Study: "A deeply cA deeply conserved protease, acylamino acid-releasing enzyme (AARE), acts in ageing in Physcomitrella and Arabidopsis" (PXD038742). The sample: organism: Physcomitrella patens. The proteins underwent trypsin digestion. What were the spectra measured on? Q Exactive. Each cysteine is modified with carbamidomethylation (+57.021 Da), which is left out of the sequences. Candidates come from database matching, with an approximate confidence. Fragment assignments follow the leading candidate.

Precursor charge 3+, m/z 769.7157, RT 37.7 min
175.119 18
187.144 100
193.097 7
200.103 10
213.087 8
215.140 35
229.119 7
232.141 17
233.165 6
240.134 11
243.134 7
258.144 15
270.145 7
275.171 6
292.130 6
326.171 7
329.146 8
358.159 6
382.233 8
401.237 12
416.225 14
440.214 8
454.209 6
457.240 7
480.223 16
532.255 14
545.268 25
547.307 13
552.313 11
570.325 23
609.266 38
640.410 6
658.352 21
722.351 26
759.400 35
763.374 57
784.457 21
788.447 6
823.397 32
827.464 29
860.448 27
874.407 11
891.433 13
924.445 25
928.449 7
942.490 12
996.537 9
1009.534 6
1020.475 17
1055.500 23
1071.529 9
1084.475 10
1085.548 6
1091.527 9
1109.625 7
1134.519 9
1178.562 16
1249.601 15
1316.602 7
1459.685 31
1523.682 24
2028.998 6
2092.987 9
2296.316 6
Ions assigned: y1 at 175.119, y4 at 480.223, y5 at 609.266, y6 at 722.351, y7 at 823.397, y8 at 924.445, y9 at 1084.475, y13 at 1523.682, y18 at 2092.987, b2 at 215.140, b7 at 784.457, b9 at 996.537, b10 at 1109.625, y4-CH4SO at 416.225, y5-CH4SO at 545.268, y6-CH4SO at 658.352, y7-CH4SO at 759.400, y8-CH4SO at 860.448, y8-NH3++ at 454.209, y9-CH4SO at 1020.475, y10-CH4SO at 1134.519, y13-CH4SO at 1459.685, y18-CH4SO at 2028.998, a2 at 187.144, int. LPD at 326.171, int. AQE at 329.146, int. PDLN at 440.214, int. AQEK at 457.240
Sequence: TIAQEKLPDLNCTTIESAM(+15.99)R
Probability correct: 0.99
Formula: C95H163N27O35S2
Monoisotopic mass: 2306.1246 Da
Error: +0.3 ppm
Matched intensity: 58%
Cleavages seen: 11 of 19
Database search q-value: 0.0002